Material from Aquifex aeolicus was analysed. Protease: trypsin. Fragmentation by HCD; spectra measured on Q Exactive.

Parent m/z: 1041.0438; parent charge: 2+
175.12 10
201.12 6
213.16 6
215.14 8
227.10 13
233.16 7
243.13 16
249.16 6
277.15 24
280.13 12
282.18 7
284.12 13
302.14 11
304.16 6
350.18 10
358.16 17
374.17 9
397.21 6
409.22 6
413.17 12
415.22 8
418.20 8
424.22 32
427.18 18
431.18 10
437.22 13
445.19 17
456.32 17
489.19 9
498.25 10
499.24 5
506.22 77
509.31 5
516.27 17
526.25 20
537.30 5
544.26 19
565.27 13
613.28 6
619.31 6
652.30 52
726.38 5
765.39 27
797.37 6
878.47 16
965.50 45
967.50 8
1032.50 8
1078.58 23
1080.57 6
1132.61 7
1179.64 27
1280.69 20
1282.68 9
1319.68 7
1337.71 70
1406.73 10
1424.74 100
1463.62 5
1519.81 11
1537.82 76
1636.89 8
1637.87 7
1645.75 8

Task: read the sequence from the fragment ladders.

The precursor is at m/z 1041.0438, its charge is 2+, and its neutral mass is 2080.073 Da.

y series, read from the C-terminus, starting from water plus a proton (19.018):
y1 175.12: +156.10 = R
y2 304.16: +129.04 = E
y3 418.20: +114.04 = N
y4 565.27: +147.07 = F
y5 652.30: +87.03 = S
y6 765.39: +113.09 = L/I
y7 878.47: +113.08 = L/I
y8 965.50: +87.03 = S
y9 1078.58: +113.08 = L/I
y10 1179.64: +101.06 = T
y11 1280.69: +101.05 = T
y12 1337.71: +57.02 = G
y13 1424.74: +87.03 = S
y14 1537.82: +113.08 = L/I
y15 1636.89: +99.07 = V
MH+ - last y ion: 444.19 = an unread stretch

b ions, from the N-terminus, starting at a proton (1.007):
b2 243.13: +242.12 = tentatively E + L/I, or K + N, order unknown
b3 358.16: +115.03 = D
b4 445.19: +87.03 = S
b5 544.26: +99.07 = V

Together the steps give <gap 242.12>DSVLSGTTLSLLSFNER, with each open stretch written as its mass. L = Leu or Ile.

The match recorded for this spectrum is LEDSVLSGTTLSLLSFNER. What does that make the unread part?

242.12 = LE (calculated 242.127)
Its calculated mass is 2080.069 Da, and the precursor gives 2080.073.

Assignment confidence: 0.99
Explained peaks: 175.12 -> y1; 201.12 -> LS internal; 213.16 -> VL internal; 215.14 -> a2; 243.13 -> b2; 284.12 -> DSV-H2O internal; 302.14 -> DSV internal; 304.16 -> y2; 358.16 -> b3; 415.22 -> DSVL internal; 418.20 -> y3; 427.18 -> b4-H2O; 431.18 -> EDSV internal; 445.19 -> b4; 516.27 -> a5; 526.25 -> b5-H2O; 544.26 -> b5; 565.27 -> y4; 652.30 -> y5; 765.39 -> y6; 878.47 -> y7; 965.50 -> y8; 1078.58 -> y9; 1179.64 -> y10; 1280.69 -> y11; 1319.68 -> y12-H2O; 1337.71 -> y12; 1406.73 -> y13-H2O; 1424.74 -> y13; 1519.81 -> y14-H2O; 1537.82 -> y14; 1636.89 -> y15